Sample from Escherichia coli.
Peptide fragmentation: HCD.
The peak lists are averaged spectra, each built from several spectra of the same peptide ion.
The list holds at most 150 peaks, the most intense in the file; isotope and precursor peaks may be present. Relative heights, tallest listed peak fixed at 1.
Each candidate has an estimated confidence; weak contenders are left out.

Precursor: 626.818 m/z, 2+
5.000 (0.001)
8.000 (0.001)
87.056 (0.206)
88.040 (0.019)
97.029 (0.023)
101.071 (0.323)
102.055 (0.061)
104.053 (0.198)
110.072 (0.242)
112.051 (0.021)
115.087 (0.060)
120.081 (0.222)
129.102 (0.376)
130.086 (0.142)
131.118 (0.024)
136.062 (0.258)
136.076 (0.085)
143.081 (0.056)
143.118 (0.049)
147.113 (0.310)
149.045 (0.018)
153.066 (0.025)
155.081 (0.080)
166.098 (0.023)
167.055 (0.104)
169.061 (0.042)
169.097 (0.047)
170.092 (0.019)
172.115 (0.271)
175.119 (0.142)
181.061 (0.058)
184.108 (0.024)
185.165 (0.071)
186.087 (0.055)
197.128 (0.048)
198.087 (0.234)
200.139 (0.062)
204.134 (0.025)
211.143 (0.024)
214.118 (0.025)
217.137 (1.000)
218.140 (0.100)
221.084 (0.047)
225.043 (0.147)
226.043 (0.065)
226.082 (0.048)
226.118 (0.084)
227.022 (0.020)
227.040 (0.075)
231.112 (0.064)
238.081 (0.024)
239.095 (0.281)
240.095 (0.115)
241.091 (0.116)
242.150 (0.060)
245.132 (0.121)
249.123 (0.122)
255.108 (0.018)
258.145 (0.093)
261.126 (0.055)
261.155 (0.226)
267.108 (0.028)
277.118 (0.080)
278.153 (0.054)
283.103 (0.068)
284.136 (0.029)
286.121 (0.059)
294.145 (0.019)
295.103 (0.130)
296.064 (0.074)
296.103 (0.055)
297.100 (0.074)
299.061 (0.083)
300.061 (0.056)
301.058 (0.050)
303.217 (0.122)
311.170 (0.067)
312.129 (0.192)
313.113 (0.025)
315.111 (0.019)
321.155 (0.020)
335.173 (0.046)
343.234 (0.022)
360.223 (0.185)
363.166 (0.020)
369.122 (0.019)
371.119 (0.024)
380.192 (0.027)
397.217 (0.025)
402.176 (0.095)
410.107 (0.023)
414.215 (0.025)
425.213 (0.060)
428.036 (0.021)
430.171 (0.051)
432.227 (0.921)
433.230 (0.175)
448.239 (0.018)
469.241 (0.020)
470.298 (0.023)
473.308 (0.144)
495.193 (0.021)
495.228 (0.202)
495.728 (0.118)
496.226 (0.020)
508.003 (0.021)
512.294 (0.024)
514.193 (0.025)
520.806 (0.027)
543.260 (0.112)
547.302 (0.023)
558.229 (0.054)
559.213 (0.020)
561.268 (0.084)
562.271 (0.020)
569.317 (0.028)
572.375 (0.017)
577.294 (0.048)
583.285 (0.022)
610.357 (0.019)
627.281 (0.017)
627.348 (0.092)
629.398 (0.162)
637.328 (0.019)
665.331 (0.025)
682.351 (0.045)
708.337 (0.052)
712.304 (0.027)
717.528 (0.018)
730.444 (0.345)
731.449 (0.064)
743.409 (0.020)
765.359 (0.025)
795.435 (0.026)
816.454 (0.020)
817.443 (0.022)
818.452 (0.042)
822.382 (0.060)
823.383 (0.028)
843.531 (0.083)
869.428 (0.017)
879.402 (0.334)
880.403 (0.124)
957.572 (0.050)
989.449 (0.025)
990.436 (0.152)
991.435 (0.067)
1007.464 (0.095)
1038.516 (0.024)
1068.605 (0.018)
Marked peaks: a1 = 87.056, y1-H2O = 129.102, y1-NH3 = 130.086, y1 = 147.113, b2-H3PO4 = 198.087, int. TGV = 258.145, y2 = 261.155, b2 = 296.064, b3-H3PO4 = 312.129, y3 = 360.223, b3 = 410.107, b4-H3PO4 = 425.213, y4 = 473.308, y10-H3PO4 2+ = 520.806, y5 = 572.375, b6-H3PO4 = 583.285, y6 = 629.398, b7-H3PO4 = 682.351, y7 = 730.444, y7 M+1 = 731.449, b8-H3PO4 = 795.435, y8 = 843.531, y9 = 957.572
Best hit: NT(+79.97)NITGVIVNK
Confidence: high
Modified residues: phosphorylation on T2
Elemental formula: C50H90N15O20P
Calculated monoisotopic mass: 1251.6224 Da
Explained intensity: 24%
Protein match: Phosphate acetyltransferase (pta, P0A9M8)
Position in protein: 164-174
Organism: Escherichia coli